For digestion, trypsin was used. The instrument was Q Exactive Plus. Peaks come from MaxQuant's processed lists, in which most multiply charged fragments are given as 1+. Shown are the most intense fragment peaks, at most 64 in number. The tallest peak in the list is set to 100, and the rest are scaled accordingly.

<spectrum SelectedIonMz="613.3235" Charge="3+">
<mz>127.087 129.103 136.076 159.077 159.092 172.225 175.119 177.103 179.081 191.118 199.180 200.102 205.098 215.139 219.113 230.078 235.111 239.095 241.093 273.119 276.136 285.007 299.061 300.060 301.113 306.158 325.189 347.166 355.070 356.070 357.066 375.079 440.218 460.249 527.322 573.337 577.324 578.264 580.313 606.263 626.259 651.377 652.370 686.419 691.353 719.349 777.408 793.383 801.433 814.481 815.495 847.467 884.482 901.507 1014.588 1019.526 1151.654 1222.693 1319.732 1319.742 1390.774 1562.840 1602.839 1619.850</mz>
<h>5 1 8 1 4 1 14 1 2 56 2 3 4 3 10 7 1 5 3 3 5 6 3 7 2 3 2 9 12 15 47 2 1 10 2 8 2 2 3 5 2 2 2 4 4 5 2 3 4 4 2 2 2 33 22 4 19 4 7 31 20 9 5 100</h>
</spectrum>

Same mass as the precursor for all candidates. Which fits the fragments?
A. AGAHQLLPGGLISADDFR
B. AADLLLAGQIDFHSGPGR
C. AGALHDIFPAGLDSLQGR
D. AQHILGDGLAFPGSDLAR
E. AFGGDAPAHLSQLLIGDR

E

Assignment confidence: firm, 99%
Fragment assignments: 175.119 = y1; 177.103 = internal FG-CO; 191.118 = a2; 205.098 = internal FG; 219.113 = b2; 230.078 = internal GGD; 273.119 = y2-NH3; 276.136 = b3; 301.113 = internal GGDA; 306.158 = internal PAH; 347.166 = y3; 460.249 = y4; 573.337 = y5; 651.377 = y12-H2O^2; 686.419 = y6; 801.433 = y16-H2O^2; 814.481 = y7; 884.482 = y8-NH3; 901.507 = y8; 1014.588 = y9; 1151.654 = y10; 1222.693 = y11; 1319.742 = y12; 1390.774 = y13; 1562.840 = y15; 1602.839 = y16-NH3; 1619.850 = y16